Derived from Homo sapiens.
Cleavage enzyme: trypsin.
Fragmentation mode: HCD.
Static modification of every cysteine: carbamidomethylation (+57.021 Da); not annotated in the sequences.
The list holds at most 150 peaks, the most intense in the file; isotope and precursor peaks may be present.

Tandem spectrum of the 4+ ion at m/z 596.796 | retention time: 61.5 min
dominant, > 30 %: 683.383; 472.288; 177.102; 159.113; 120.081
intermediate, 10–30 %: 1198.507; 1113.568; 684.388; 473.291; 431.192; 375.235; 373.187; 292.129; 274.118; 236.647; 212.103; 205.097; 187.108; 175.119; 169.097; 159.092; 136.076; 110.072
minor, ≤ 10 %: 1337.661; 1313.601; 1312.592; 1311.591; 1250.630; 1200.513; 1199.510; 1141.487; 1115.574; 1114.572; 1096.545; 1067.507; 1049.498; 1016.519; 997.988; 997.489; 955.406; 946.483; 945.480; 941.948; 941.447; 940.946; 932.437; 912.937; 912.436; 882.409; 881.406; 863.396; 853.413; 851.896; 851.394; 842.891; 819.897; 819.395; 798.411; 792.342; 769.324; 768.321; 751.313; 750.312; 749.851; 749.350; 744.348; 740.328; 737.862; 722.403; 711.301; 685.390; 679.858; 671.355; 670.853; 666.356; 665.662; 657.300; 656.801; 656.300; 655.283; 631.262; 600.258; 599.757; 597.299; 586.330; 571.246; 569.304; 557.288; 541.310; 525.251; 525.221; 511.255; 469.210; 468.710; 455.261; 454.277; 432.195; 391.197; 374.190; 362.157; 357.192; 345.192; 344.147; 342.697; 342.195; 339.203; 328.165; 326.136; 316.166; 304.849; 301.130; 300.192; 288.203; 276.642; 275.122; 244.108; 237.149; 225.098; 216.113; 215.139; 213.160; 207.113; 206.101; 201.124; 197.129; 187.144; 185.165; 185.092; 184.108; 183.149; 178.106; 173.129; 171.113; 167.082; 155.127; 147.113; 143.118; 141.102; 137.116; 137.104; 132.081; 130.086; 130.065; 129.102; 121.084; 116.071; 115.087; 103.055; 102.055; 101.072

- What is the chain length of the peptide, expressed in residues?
  21 residues in total.

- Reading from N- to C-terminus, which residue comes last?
  Arginine (R)

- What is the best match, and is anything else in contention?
  GFSVIGWYHSHPAFDPNPSLR
Confidence: 99%

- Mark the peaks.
  120.081 (immonium F), 177.102 (a2), 472.288 (y4), 683.383 (y6), 159.113 (internal SV-CO), 205.097 (b2), 110.072 (immonium H), 684.388 (y6 M+1), 187.108 (internal SV), 274.118 (b3-H2O), 175.119 (y1), 431.192 (internal PAFD), 473.291 (y4 M+1), 136.076 (immonium Y), 212.103 (internal PN), 1113.568 (y10), 292.129 (b3), 236.647 (y4 2+), 373.187 (b4-H2O), 159.092 (immonium W), 375.235 (y3), 169.097 (internal PA), 178.106 (a2 M+1), 141.102 (internal PA-CO), 940.946 (y16 2+), 941.447 (y16 2+ M+1), 185.165 (internal VI-CO), 1114.572 (y10 M+1), 342.195 (y6 2+), 945.480 (y8), 121.084 (immonium F M+1), 851.394 (b15 2+), 666.356 (y6-NH3), 455.261 (y4-NH3), 167.082 (internal PS-H2O), 586.330 (y5), 244.108 (internal GW), 454.277 (y4-H2O), 819.395 (y14 2+), 173.129 (internal SL-CO), 997.988 (y17 2+ M+1), 143.118 (internal IG-CO), 997.489 (y17 2+), 391.197 (b4), 941.948 (y16 2+ M+2), 288.203 (y2), 798.411 (y7), 819.897 (y14 2+ M+1), 946.483 (y8 M+1), 184.108 (internal PN-CO), 557.288 (y10 2+), 1016.519 (y9), 932.437 (y16-NH3 2+), 737.862 (y13 2+), 301.130 (internal YH), 432.195 (internal PAFD M+1), 171.113 (internal IG), 225.098 (internal HS), 851.896 (b15 2+ M+1), 525.221 (internal YHSH), 685.390 (y6 M+2), 357.192 (internal IGW), 316.166 (internal PAF), 216.113 (internal GW-CO), 201.124 (internal SL), 1337.661 (y12), 275.122 (b3-H2O M+1), 912.436 (y15 2+), 185.092 (internal PS), 213.160 (internal VI), 1115.574 (y10 M+2), 206.101 (b2 M+1), 362.157 (internal HSH), 912.937 (y15 2+ M+1), 300.192 (internal SVI), 1250.630 (y11), 344.147 (internal HSH-H2O), 342.697 (y6 2+ M+1), 569.304 (y5-NH3), 1096.545 (y10-NH3), 374.190 (b4-H2O M+1), 237.149 (y4 2+ M+1)